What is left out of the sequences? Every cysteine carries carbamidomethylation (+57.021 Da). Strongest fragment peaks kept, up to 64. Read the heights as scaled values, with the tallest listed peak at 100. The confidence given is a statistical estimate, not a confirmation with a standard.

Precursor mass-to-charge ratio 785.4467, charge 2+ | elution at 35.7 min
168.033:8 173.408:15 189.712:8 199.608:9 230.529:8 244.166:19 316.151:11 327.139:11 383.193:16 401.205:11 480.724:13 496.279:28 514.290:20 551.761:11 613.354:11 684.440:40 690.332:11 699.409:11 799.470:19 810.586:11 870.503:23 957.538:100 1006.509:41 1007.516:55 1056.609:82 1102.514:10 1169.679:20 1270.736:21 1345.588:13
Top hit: EVATLVSADPILVSR 0.99
Modifications: none; Calculated monoisotopic mass: 1568.8774 Da; Protein: Ribonuclease Y (rny, A0A0D8FUI8); Protein positions: 39-53; Residues the ladder does not order: E1-A3, P10-R15
Labelled peaks:
y6 684.440
y7 799.470
y8 870.503
y9 957.538
y10 1056.609
y11 1169.679
y12 1270.736
b4 401.205
b5 514.290
b6 613.354
b4-H2O 383.193
b5-H2O 496.279

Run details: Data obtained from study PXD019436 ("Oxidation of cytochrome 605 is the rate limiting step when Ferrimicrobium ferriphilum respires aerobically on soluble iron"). Biological source: Ferrimicrobium acidiphilum DSM 19497. Conditions of this sample: strain: DSM 19497; material: cells. Proteins were subjected to digestion with trypsin. These are HCD spectra acquired on Orbitrap Fusion.